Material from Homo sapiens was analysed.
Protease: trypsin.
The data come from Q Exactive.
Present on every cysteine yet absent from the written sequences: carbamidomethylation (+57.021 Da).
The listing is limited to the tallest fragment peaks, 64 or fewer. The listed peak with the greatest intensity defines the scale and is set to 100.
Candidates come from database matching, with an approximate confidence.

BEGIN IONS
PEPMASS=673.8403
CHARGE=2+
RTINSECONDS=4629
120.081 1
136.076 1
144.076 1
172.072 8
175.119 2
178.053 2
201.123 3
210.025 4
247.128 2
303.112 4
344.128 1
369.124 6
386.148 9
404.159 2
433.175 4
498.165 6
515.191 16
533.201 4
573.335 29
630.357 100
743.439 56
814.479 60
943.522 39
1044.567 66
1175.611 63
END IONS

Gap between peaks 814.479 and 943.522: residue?
The residue matching the gap of 129.043 is glutamate (E), residue mass 129.043.

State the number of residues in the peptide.
Residues: 12.

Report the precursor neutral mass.
1345.666 Da = 2 × (m/z − 1.00728).

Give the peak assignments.
144.076,a1
172.072,b1
175.119,y1
303.112,b2
386.148,b3-H2O
404.159,b3
433.175,internal MTEA
515.191,b4-H2O
533.201,b4
573.335,y5
630.357,y6
743.439,y7
814.479,y8
943.522,y9
1044.567,y10
1175.611,y11

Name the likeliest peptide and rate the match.
1) (carb)-QMTEAIGPSTIR, probability 85%
2) something else, probability 15%

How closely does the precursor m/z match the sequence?
Error 0.0 ppm vs. calculated m/z 673.8403.